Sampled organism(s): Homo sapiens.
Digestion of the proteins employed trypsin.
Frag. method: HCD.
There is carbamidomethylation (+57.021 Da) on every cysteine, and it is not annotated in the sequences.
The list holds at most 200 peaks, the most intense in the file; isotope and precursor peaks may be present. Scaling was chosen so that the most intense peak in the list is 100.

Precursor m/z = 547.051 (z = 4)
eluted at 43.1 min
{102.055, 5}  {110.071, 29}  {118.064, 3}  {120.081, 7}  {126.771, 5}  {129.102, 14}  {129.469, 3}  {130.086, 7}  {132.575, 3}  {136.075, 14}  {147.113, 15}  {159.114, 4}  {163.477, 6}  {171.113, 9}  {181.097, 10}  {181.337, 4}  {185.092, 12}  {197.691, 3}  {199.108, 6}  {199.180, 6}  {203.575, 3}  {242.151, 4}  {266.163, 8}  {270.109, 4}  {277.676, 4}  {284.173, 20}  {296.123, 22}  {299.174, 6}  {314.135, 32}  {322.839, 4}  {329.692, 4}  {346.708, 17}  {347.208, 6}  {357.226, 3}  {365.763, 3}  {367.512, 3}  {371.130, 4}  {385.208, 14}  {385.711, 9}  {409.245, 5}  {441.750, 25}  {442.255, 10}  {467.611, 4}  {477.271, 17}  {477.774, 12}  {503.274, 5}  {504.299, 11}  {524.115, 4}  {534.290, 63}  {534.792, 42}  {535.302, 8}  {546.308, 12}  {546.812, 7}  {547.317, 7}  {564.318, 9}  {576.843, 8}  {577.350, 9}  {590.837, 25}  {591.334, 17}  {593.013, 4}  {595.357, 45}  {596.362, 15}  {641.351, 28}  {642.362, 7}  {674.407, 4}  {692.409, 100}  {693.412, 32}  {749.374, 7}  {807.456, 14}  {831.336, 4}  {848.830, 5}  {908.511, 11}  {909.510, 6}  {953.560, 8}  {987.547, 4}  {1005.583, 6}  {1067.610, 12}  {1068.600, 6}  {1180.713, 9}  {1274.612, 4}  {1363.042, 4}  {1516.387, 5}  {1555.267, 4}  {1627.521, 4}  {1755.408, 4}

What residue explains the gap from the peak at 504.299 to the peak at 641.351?
Subtraction gives 137.052, which matches the residue mass of histidine (H) (137.059).

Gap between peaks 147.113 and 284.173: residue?
A difference of 137.060 is observed; it matches histidine (H), residue mass 137.059.

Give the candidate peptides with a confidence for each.
RSIFHQLANLPTDPPTIHK
Estimated probability: 99%
Competing matches: n/a

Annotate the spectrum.
147.113 (y1); 284.173 (y2); 595.357 (y5); 692.409 (y6); 346.708 (y6(2+)); 503.274 (y9(2+)); 357.226 (b3); 504.299 (b4); 641.351 (b5); 385.208 (b6(2+)); 441.750 (b7(2+)); 477.271 (b8(2+)); 534.290 (b9(2+)); 590.837 (b10(2+)); 129.102 (y1-H2O); 130.086 (y1-NH3); 266.163 (y2-H2O); 577.350 (y5-H2O); 674.407 (y6-H2O); 171.113 (PT-CO internal); 181.097 (PT-H2O internal); 199.108 (PT internal); 242.151 (QL internal); 296.123 (PTD-H2O internal); 299.174 (LAN internal); 314.135 (PTD internal); 409.245 (PPTI internal); 546.308 (PPTIH internal); 110.071 (imm H); 120.081 (imm F); 347.208 (y6(2+) iso1); 385.711 (b6(2+) iso1); 442.255 (b7(2+) iso1); 477.774 (b8(2+) iso1); 534.792 (b9(2+) iso1); 547.317 (PPTIH internal iso1); 591.334 (b10(2+) iso1); 596.362 (y5 iso1); 693.412 (y6 iso1)

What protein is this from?
Protein HID1 (HID1, Q8IV36), residues 558 to 576.

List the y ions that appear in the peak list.
y1, y2, y5, y6 and y9.